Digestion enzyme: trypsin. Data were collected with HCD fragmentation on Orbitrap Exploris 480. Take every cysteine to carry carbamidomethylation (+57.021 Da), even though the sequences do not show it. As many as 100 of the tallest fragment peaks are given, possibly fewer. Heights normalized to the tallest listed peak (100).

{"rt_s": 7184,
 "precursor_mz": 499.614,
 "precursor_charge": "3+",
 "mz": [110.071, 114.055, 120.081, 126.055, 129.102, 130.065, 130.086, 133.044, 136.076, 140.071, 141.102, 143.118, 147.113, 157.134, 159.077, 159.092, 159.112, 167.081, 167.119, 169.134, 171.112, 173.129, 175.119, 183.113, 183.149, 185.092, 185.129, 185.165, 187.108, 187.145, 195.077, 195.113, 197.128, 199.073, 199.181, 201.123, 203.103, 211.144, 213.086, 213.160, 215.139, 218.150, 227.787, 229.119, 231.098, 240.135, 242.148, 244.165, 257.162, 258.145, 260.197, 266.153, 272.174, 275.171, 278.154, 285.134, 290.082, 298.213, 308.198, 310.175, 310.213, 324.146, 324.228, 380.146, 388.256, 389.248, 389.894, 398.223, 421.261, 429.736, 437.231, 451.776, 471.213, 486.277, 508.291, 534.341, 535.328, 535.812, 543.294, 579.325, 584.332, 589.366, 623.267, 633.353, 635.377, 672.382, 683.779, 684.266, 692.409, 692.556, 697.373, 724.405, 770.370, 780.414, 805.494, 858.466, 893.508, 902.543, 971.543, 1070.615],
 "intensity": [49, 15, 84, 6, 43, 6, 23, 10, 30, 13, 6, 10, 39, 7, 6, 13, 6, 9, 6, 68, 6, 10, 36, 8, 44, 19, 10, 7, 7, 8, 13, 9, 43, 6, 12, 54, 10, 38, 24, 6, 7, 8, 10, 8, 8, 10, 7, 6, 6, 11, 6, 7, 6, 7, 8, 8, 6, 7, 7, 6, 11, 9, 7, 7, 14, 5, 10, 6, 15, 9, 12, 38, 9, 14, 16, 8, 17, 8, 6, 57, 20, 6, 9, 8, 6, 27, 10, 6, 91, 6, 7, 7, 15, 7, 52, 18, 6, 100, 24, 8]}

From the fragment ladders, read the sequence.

The neutral mass of the precursor (m/z 499.614, 3+) is 1495.820 Da.

In the y series, reading runs from the C-terminus and begins at water plus a proton (19.018):
y1 147.113: +128.095 = K
y2 275.171: +128.058 = Q
y3 388.256: +113.085 = L/I
y4 535.328: +147.072 = F
y5 672.382: +137.054 = H
y6 858.466: +186.084 = W
y7 971.543: +113.077 = L/I
y8 1070.615: +99.072 = V
Beyond the last y ion, up to the whole peptide (MH+): 426.21 = a gap, left open

Result: [gap 426.21]VLWHFLQK, incomplete where a mass is shown. Read L as L or I.

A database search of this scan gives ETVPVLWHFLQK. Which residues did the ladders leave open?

426.21: ETVP, 426.211 by calculation
The peptide's calculated mass is 1495.819 Da.

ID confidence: 0.99
Fragment annotation:
mz,ion
110.071,immonium H
120.081,immonium F
129.102,y1-H2O
130.086,y1-NH3
147.113,y1
159.092,immonium W
203.103,a2
213.086,b2-H2O
231.098,b2
257.162,y2-H2O
258.145,y2-NH3
275.171,y2
310.213,PVL internal
388.256,y3
389.894,y9³⁺
429.736,y6²⁺
437.231,LWH internal
471.213,WHF internal
486.277,y7²⁺
535.328,y4
535.812,y8²⁺
584.332,y9²⁺
633.353,PVLWH internal
672.382,y5
780.414,PVLWHF internal
858.466,y6
971.543,y7
1070.615,y8